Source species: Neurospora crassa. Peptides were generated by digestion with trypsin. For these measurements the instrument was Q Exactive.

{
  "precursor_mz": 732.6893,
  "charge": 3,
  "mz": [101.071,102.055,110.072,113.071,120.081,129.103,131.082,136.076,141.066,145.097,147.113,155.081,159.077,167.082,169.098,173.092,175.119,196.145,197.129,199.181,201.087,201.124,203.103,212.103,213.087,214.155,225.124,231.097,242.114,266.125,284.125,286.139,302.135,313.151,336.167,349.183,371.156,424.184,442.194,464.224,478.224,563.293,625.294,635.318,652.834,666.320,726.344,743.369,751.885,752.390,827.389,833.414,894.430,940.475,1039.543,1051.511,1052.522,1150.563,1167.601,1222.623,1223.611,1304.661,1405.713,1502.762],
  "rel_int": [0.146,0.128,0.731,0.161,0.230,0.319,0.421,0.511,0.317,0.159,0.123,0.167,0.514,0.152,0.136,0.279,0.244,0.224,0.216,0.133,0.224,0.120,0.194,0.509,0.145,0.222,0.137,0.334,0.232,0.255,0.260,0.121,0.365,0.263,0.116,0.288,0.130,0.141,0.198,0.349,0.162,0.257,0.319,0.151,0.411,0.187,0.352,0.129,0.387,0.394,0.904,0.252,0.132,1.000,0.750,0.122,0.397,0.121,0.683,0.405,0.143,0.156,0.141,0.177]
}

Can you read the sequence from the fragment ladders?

With a charge of 3+, the precursor at m/z 732.6893 amounts to 2195.046 Da as a neutral molecule.

y series | from C-terminus | start H2O + H+ (19.018):
y1 175.119: +156.101 = R
y3 349.183: +174.064 = a gap consistent with S + S
y4 478.224: +129.041 = E
y5 625.294: +147.070 = F
y6 726.344: +101.050 = T
y7 827.389: +101.045 = T
y8 940.475: +113.086 = L/I
y9 1039.543: +99.068 = V
y10 1167.601: +128.058 = Q
y11 1304.661: +137.060 = H
y12 1405.713: +101.052 = T
y13 1502.762: +97.049 = P
Intact peptide (MH+) less the final y ion: 693.29 = an unresolved gap

Together the steps give [gap 693.29]PTHQVLTTFE[gap 174.064]R, with each open stretch written as its mass. L is written for L/I.

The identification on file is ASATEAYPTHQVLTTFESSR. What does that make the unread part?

693.29 Da is ASATEAY, whose residues add up to 693.297.
174.064 Da is SS, whose residues add up to 174.064.
Calculated mass 2195.049 Da; observed 2195.046 Da.

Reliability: 0.99
Fragment annotation: y1 (175.119); y3 (349.183); y4 (478.224); y5 (625.294); y5++ (313.151); y6 (726.344); y7 (827.389); y8 (940.475); y9 (1039.543); y10 (1167.601); y11 (1304.661); y11++ (652.834); y12 (1405.713); y13 (1502.762); y13++ (751.885); y14++ (833.414); b2 (159.077); y13-NH3++ (743.369); b2-H2O (141.066); b3-H2O (212.103); b5-H2O (442.194); a2 (131.082); AT-CO internal (145.097); AT-H2O internal (155.081); AT internal (173.092); EA internal (201.087); TT internal (203.103); TE-H2O internal (213.087); TE internal (231.097); HQ internal (266.125); ATE-H2O internal (284.125); ATE internal (302.135); PTH internal (336.167); PTHQ internal (464.224); PTHQV internal (563.293); immonium Q (101.071); immonium E (102.055); immonium H (110.072); immonium F (120.081); immonium Y (136.076); y13++ M+1 (752.390)